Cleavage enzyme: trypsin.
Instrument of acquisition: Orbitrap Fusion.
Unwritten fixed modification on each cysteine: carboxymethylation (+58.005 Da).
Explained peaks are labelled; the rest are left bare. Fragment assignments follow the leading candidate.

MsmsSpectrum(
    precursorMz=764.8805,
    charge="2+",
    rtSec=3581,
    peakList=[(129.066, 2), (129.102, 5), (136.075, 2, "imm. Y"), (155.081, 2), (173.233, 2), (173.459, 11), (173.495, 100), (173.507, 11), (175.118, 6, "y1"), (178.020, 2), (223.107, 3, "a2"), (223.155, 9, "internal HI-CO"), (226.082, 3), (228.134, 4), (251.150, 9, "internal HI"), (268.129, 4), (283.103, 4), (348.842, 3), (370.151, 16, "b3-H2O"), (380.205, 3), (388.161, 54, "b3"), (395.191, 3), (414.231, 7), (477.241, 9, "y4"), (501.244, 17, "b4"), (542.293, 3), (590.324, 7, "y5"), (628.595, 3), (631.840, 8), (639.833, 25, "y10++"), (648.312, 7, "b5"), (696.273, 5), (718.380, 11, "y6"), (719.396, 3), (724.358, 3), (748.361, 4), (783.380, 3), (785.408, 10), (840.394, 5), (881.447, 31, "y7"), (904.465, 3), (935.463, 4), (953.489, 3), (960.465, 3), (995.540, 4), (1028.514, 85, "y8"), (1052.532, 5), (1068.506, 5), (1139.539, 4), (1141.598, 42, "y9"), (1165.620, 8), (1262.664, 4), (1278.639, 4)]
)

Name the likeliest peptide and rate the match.
  SYHIFYQITSNR (99%)